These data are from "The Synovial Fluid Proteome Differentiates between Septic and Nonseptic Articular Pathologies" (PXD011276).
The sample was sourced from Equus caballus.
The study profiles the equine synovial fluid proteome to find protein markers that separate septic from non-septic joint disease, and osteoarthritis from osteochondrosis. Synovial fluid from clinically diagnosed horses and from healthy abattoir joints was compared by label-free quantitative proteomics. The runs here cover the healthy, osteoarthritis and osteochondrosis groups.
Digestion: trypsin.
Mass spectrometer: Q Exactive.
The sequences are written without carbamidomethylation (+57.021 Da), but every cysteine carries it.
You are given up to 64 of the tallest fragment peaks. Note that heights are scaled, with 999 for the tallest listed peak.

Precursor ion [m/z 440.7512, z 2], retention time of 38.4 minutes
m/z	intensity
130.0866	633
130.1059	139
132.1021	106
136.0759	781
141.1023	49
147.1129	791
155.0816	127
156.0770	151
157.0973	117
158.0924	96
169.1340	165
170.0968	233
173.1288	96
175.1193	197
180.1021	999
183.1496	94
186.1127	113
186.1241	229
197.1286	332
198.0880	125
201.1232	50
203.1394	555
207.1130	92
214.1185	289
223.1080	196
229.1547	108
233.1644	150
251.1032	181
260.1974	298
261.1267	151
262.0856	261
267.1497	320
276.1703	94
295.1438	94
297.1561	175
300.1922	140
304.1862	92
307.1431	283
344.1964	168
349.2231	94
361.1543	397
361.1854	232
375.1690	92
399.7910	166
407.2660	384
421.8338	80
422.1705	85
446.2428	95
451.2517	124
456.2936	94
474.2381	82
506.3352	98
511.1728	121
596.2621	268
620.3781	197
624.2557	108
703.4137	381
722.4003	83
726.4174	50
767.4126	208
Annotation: y1 147.1129, y2 260.1974, y3 407.2660, y4 506.3352, y5 620.3781, y6 767.4126, b2 261.1267, b3 375.1690, b4 474.2381, y1-NH3 130.0866, y6-CH4SO 703.4137, b2-CH4SO 197.1286, a4 446.2428, M[Oxidation]NV internal 361.1543, NVF internal 361.1854
Rank 1: LM[Oxidation]NVFLK
Probability: 50%
Runners-up: IM[Oxidation]NVFLK (confidence 50%)
Neutral mass: 879.488 Da